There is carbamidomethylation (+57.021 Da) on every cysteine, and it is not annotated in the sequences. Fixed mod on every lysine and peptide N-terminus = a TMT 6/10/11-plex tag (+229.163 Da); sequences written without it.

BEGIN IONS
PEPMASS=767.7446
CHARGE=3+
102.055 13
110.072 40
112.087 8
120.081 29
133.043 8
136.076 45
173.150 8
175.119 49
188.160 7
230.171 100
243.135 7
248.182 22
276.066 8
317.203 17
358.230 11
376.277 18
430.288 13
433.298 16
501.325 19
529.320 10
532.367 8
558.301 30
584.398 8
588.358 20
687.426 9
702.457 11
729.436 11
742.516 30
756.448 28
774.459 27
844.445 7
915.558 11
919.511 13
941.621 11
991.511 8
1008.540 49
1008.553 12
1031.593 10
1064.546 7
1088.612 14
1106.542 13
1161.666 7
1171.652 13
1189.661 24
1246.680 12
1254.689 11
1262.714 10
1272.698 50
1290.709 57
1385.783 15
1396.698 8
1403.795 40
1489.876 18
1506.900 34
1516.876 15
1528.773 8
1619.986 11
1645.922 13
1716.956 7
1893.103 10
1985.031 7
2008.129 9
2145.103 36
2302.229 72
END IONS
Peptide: SLASVSYAAVDFFRPSAQR, 99%
Elemental formula: C101[13C]4H162N27[15N]O30 | Precursor mass error: +0.2 ppm | Share of listed intensity explained: 40% | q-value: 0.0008 | Source protein: ATP-dependent RNA helicase DDX50 (DDX50, Q9BQ39) | Position in protein: 533-551 | Neutral mass: 2300.212 Da | Order taken from the database: Y7-A8, A9-D11, F12-R14, P15-Q18
Interpreted peaks:
- tag ion, 230.171
- y8, 1008.540
- y1, 175.119
- Imm-Y, 136.076
- y5, 558.301
- Imm-F, 120.081
- b6-H2O, 756.448
- b6, 774.459
- b4, 588.358
- b3, 501.325
- b1, 317.203
- b7-H2O, 919.511
- y9-NH3, 1106.542
- b2, 430.288
- b8, 1008.553
- b5, 687.426
- y8-NH3, 991.511
- Imm-R-NH3, 112.087
- y7-NH3, 844.445
- y18, 1985.031

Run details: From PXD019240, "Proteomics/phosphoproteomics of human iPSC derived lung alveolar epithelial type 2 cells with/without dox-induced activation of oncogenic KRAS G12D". The sample was sourced from Homo sapiens. Conditions of this sample: strain: iPSC line with NKX2-1 GFP and SFTPC tdTomato reporters; material: iPSC-derived alveolar epithelial type 2 cells; genotype: doxycycline-inducible KRAS G12D in AAVS1; extract: whole proteome; tmt mix: doxycycline vs vehicle. The enzyme used for digestion was trypsin. The mass spectrometer used for acquisition was Q Exactive HF-X. Fragment peaks have been charge-reduced to 1+ wherever their charge could be determined.